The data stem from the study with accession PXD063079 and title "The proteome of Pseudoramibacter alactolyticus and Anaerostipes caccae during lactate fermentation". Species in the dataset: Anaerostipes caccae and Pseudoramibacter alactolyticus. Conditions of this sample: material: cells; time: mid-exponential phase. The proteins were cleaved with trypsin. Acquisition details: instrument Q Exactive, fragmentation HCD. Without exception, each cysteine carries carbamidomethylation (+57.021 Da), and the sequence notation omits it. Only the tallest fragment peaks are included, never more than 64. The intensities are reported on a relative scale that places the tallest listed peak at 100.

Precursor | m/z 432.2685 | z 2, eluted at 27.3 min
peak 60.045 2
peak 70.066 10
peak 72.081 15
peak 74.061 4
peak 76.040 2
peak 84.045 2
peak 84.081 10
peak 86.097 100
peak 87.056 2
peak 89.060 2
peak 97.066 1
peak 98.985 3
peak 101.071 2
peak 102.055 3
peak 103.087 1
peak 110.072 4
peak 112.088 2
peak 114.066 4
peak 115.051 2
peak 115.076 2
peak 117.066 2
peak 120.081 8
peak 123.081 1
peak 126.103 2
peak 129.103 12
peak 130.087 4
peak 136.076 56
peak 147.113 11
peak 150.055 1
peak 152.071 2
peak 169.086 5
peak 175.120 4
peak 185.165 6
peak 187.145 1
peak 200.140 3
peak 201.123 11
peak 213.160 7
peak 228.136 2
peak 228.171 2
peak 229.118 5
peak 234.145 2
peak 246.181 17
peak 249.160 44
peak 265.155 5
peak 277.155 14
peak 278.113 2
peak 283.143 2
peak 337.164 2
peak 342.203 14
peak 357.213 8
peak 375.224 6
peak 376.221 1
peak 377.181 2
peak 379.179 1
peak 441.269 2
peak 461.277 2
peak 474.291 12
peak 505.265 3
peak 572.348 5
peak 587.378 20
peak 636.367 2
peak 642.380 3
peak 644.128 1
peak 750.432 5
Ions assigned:
- 147.11: y(1)
- 246.18: y(2)
- 375.22: y(3)
- 474.29: y(4)
- 587.38: y(5)
- 277.16: b(2)
- 129.10: y(1)-H2O
- 130.09: y(1)-NH3
- 228.17: y(2)-H2O
- 357.21: y(3)-H2O
- 249.16: a(2)
- 185.17: int(IV-CO)
- 201.12: int(VE-CO)
- 213.16: int(IV)
- 229.12: int(VE)
- 342.20: int(IVE)
- 376.22: int(YIV)
- 441.27: int(IVEV)
- 505.27: int(YIVE)
- 72.08: V immonium
- 84.05: E-H2O immonium
- 84.08: K-NH3 immonium
- 86.10: L/I immonium
- 102.06: E immonium
- 136.08: Y immonium
Peptide candidates: {"LYIVEVK": "99%"}
Theoretical neutral mass: 862.5164 Da
Precursor error: +7.0 ppm
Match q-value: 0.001
Protein match: Transcription termination/antitermination protein NusA (nusA, B0MD27)
Protein's organism: Anaerostipes caccae
Observed mass: 862.522 Da
Order taken from the database: L1-Y2